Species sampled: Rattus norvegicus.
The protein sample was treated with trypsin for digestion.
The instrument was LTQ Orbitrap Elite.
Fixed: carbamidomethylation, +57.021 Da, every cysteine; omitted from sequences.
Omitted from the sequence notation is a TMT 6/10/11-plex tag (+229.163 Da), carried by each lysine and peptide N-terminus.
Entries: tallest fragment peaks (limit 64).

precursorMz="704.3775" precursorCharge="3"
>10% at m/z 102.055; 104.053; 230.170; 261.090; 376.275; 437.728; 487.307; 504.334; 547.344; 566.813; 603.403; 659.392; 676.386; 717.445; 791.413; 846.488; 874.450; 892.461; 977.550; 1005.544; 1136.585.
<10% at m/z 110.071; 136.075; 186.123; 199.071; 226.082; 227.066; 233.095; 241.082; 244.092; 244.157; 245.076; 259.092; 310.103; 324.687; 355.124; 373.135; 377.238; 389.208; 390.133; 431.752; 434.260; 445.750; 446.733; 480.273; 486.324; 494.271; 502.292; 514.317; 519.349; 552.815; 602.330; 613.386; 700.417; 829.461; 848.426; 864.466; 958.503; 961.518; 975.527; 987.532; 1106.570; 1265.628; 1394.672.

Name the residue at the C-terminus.
That is lysine (K).

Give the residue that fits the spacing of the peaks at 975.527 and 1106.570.
A gap of 131.043 fits methionine (M), residue mass 131.040.

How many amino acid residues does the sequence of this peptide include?
14 residues long.

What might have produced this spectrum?
FGIEDTLMEENVQK
Confidence in the match: 99%

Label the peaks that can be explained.
376.275: y1 +K | 504.334: y2 +Q | 603.403: y3 +V | 717.445: y4 +N | 846.488: y5 +E | 975.527: y6 +E | 1106.570: y7 +M | 377.238: b1 +F | 434.260: b2 +G | 547.344: b3 +I | 676.386: b4 +E | 791.413: b5 +D | 892.461: b6 +T | 1005.544: b7 +L | 1136.585: b8 +M | 1265.628: b9 +E | 1394.672: b10 +E | 486.324: y2-18 | 487.307: y2-17 | 244.157: y2-17^2 | 700.417: y4-17 | 829.461: y5-17 | 958.503: y6-17 | 874.450: b6-18 | 987.532: b7-18 | 519.349: a3 | 864.466: a6 | 977.550: a7 | 226.082: int. EN-18 | 227.066: int. ED-18 | 233.095: int. ME-28 | 241.082: int. EE-18 | 244.092: int. EN | 245.076: int. ED | 259.092: int. EE | 261.090: int. ME | 355.124: int. EEN-18 | 373.135: int. EEN | 390.133: int. MEE | 102.055: E immonium | 104.053: M immonium | 230.170: tag ion

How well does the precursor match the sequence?
The theoretical value, m/z 704.3747, yields a relative error of +4.0 ppm.